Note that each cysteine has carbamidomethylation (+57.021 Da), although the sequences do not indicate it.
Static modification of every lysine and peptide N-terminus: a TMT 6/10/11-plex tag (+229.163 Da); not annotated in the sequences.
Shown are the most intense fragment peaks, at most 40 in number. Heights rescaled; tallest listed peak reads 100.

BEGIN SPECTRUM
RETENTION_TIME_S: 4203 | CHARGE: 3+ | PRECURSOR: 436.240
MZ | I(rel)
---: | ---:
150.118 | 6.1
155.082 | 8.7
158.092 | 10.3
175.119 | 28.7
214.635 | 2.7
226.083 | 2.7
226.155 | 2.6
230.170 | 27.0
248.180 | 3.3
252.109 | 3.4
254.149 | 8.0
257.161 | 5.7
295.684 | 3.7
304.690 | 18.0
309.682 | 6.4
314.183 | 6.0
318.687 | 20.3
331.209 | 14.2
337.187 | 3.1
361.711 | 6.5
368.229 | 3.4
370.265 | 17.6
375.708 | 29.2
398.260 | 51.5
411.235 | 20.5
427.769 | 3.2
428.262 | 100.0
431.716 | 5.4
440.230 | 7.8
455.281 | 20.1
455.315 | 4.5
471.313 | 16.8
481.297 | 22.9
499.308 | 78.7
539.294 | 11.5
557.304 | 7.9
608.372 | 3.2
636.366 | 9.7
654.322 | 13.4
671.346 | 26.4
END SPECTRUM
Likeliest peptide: PATHNEPGVR
Probability: 99%
Source protein: Septin-11 (SEPTIN11, Q9NVA2)
Cleavage: one end was not made by the enzyme
Peaks accounted for: internal-PG at 155.082, y1-NH3 at 158.092, y1 at 175.119, y4(2+) at 214.635, intact tag at 230.170, internal-HN at 252.109, internal-PGV at 254.149, y2-NH3 at 257.161, b4-H2O(2+) at 309.682, y3-NH3 at 314.183, b4(2+) at 318.687, y3 at 331.209, a2 at 370.265, b5(2+) at 375.708, b2 at 398.260, y4-NH3 at 411.235, y4 at 428.262, b6-NH3(2+) at 431.716, b6(2+) at 440.230, a3 at 471.313, b3-H2O at 481.297, b3 at 499.308, y5-H2O at 539.294, y5 at 557.304, a4 at 608.372, b4 at 636.366, y6-NH3 at 654.322, y6 at 671.346

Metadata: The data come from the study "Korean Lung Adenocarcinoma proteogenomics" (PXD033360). Species of origin: Homo sapiens. Conditions of this sample: material: lung tissue; clinical group: never-smoker lung adenocarcinoma without EGFR or ALK alteration; extract: tryptic peptides, high-pH reversed-phase fraction, global proteome; fraction: 22. Cleavage enzyme: trypsin. Recorded with HCD fragmentation (instrument: Q Exactive).